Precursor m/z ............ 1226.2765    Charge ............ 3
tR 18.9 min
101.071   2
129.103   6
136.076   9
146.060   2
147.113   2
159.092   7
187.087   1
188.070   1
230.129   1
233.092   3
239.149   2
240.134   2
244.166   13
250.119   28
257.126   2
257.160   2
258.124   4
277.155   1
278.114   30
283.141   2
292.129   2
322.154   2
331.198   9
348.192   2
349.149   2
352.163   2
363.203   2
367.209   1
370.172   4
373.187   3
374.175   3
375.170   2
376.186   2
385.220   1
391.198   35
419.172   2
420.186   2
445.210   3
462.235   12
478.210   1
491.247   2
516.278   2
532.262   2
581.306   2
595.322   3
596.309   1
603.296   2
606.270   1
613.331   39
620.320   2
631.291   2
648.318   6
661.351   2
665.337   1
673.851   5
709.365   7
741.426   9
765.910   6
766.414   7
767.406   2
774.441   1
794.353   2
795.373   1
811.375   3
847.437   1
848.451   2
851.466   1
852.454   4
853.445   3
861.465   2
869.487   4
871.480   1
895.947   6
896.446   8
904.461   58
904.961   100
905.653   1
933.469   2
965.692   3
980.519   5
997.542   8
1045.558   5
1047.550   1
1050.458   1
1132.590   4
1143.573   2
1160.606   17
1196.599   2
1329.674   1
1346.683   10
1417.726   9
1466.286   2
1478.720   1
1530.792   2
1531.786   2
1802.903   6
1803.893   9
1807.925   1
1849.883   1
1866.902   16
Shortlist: {"ASISC[+57.0215]RSSQSIVYSNGNTYLEWYLQRPGQSPK": "75%", "other": "25%"}
Observed mass: 3675.808 Da
Peaks accounted for:
613.33 y6
244.17 y2
136.08 imm(Y)
331.20 y3
159.09 imm(W)
129.10 y1-18
595.32 y6-18
147.11 y1
516.28 y5
101.07 imm(Q)
385.22 y7(2+)
596.31 y6-17
230.13 y4(2+)

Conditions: Enzyme: trypsin. For these measurements the instrument was Q Exactive HF and fragmentation was done by HCD.